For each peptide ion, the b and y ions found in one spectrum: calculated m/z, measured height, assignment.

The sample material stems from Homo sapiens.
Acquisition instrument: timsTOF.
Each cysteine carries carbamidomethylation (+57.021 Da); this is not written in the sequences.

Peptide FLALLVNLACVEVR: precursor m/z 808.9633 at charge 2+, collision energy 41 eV
332.197: 48 (b3+), 445.281: 33 (b4+), 558.365: 44 (b5+), 657.433: 100 (b6+), 662.329: 52 (y5+), 733.366: 26 (y6+)
846.450: 16 (y7+), 1059.562: 21 (y9+), 1172.646: 33 (y10+), 1285.730: 23 (y11+)

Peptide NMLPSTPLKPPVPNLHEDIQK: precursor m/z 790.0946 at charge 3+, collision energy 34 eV
246.091: 51 (b2+), 359.175: 100 (b3+), 503.282: 30 (y4+), 547.285: 78 (y9++), 632.325: 39 (y5+), 644.307: 45 (b6+)
693.872: 18 (y12++), 757.920: 52 (y13++), 769.384: 29 (y6+), 862.988: 85 (y15++), 913.512: 78 (y16++), 933.501: 36 (b17++)
957.028: 40 (y17++), 1005.555: 61 (y18++), 1062.097: 26 (y19++), 1093.564: 46 (y9+), 1386.738: 24 (y12+)

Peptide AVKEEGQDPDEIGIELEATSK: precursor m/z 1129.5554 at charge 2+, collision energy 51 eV
335.193: 61 (y3+), 406.230: 57 (y4+), 428.250: 100 (b4+), 557.293: 54 (b5+), 648.356: 51 (y6+), 777.399: 59 (y7+)
857.400: 74 (b8+), 890.483: 22 (y8+), 947.504: 33 (y9+), 1060.589: 46 (y10+), 1069.480: 46 (b10+)

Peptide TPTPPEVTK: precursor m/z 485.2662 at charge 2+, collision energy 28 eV
199.108: 14 (b2+), 300.155: 16 (b3+), 573.324: 14 (y5+), 670.377: 100 (y6+), 771.425: 18 (y7+), 823.420: 9 (b8+)
868.477: 11 (y8+)

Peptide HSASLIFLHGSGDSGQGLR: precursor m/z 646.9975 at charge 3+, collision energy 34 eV
296.135: 52 (b3+), 378.706: 47 (b7++), 383.167: 35 (b4+), 473.283: 41 (y4+), 496.251: 28 (b5+), 503.777: 35 (b9++)
530.305: 31 (y5+), 532.288: 37 (b10++), 535.752: 89 (y11++), 592.294: 70 (y12++), 604.315: 29 (b12++), 609.336: 100 (b6+)
617.337: 26 (y6+), 661.828: 65 (b13++), 665.829: 89 (y13++), 722.371: 38 (y14++), 732.363: 52 (y7+), 733.855: 29 (b15++)
756.404: 77 (b7+), 789.385: 38 (y8+), 822.429: 26 (y16++), 857.947: 55 (y17++), 869.488: 25 (b8+), 876.417: 30 (y9+)
901.463: 56 (y18++), 933.438: 28 (y10+), 1070.497: 40 (y11+), 1183.581: 12 (y12+), 1330.650: 14 (y13+)

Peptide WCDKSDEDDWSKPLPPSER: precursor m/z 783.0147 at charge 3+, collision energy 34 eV
293.153: 73 (y5++), 398.222: 47 (y7++), 585.299: 42 (y5+), 590.239: 52 (b4+), 598.825: 100 (y10++), 712.757: 74 (b11++)
776.804: 36 (b12++), 792.298: 27 (b6+), 795.436: 50 (y7+), 879.402: 33 (y15++), 881.872: 42 (b14++), 1010.563: 33 (y9+)
1086.963: 55 (b18++), 1151.395: 48 (b9+)

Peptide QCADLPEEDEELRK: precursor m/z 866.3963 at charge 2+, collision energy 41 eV
360.134: 89 (b3+), 416.298: 94 (y3+), 475.161: 83 (b4+), 588.245: 92 (b5+), 674.383: 100 (y5+), 789.410: 42 (y6+)
1144.548: 85 (y9+), 1257.632: 68 (y10+), 1443.696: 72 (y12+)